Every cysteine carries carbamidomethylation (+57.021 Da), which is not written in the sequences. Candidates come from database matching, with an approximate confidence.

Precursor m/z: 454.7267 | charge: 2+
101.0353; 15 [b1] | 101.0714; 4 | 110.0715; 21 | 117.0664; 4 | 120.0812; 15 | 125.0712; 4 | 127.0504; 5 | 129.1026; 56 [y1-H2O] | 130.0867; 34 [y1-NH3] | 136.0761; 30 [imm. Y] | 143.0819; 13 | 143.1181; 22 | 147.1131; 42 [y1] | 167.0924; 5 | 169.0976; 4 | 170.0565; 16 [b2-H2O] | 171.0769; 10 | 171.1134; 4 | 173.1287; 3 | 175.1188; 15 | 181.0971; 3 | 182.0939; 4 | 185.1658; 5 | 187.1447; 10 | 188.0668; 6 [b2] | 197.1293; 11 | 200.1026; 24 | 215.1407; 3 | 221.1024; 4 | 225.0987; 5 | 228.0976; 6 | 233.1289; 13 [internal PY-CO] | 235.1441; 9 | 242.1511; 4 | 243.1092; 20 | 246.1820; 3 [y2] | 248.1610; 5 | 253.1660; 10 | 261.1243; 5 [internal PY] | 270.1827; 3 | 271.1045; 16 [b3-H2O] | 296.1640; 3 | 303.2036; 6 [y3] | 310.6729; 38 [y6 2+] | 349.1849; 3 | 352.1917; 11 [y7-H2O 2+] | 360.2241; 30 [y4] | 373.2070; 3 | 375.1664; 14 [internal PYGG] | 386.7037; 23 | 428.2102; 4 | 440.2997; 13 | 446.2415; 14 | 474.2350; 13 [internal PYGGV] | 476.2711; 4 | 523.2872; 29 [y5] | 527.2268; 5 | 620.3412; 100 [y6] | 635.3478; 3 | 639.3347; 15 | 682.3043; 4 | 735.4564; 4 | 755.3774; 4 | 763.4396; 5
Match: (carb)-GSTPYGGVK
Match confidence: near certain, 99%
Modifications: carbamylation on the N-terminus
Calculated monoisotopic mass: 907.4399 Da
Precursor error: -1.2 ppm
Bonds covered: 8 of 8
Species: Homo sapiens
Precursor neutral mass: 907.439 Da

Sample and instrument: Source species: Homo sapiens. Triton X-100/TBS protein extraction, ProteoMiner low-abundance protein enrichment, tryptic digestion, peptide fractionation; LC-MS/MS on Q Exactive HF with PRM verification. Conditions of this sample: material: liver tissue; method: LC-MS/MS, Q Exactive HF. Proteolysis: trypsin. MS2 fragmentation method: HCD.